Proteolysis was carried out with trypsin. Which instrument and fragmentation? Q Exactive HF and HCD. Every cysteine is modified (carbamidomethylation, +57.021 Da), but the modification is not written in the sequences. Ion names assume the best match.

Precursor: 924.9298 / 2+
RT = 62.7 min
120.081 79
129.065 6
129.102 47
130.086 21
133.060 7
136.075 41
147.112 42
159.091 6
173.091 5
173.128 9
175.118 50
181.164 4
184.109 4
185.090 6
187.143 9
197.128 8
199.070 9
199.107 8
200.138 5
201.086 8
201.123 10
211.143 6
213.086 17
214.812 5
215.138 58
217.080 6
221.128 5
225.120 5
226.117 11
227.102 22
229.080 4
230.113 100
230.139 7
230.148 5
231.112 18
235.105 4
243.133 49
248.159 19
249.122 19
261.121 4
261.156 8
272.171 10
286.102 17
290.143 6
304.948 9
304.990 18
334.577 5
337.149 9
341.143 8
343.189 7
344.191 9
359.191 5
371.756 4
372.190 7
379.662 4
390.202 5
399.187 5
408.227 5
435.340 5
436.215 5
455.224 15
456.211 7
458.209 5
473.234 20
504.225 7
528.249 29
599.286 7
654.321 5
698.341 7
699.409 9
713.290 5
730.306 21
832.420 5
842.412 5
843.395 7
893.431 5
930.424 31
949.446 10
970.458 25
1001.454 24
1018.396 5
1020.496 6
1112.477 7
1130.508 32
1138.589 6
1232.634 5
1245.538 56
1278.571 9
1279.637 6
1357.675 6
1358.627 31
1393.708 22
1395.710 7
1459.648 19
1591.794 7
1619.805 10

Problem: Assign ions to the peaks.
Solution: 175.118 y_1 +R, 290.143 y_2 +D, 528.249 y_4 +TH, 730.306 y_6 +SD, 843.395 y_7 +L, 930.424 y_8 +S, 1001.454 y_9 +A, 1130.508 y_10 +E, 1245.538 y_11 +D, 1358.627 y_12 +L, 1459.648 y_13 +T, 243.133 b_2 +EL, 390.202 b_3 +F, 713.290 y_6-NH3, 1112.477 y_10-H2O, 225.120 b_2-H2O, 372.190 b_3-H2O, 473.234 b_4-H2O, 215.138 a_2, 359.191 int. ASLS, 120.081 Imm-F

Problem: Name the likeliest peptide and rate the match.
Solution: ELFTLDEASLSDTHDR (0.99)